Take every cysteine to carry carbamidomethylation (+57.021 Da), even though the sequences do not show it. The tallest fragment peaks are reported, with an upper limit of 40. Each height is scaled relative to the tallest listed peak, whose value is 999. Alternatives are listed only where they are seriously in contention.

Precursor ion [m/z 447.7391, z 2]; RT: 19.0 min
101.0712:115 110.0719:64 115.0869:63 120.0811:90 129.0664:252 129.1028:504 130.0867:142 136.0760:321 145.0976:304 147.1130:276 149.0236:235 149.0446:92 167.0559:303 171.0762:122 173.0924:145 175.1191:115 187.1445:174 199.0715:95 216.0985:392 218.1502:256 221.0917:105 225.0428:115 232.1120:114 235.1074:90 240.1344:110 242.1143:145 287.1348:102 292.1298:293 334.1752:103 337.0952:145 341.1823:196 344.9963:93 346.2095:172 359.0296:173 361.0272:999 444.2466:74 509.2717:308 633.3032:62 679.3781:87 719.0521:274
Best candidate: TNAVYGAAK (99%)
Theoretical neutral mass: 893.4607 Da; Mass error: +3.3 ppm; Backbone bonds with an ion: 6 of 8; Source protein: 3-oxoacyl-[acyl-carrier protein] reductase (HMPREF9195_00836, A0AA87TF84); Residues: 146-154; Measured neutral mass: 893.464 Da; Residues the ladder does not order: T1-N2, G6-A7
Marked peaks: 147.1130 [y1]; 218.1502 [y2]; 346.2095 [y4]; 509.2717 [y5]; 679.3781 [y7]; 216.0985 [b2]; 287.1348 [b3]; 129.1028 [y1-18]; 130.0867 [y1-17]; 199.0715 [b2-17]; 292.1298 [YGA internal]; 334.1752 [AVY internal]; 136.0760 [imm(Y)]

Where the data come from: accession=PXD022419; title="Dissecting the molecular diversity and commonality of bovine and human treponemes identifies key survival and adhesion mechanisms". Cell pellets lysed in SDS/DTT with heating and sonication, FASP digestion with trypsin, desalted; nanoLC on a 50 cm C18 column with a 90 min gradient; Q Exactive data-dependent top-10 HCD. Experimental condition: material: cell pellet. The enzyme used for digestion was trypsin. The measurements were made on Q Exactive.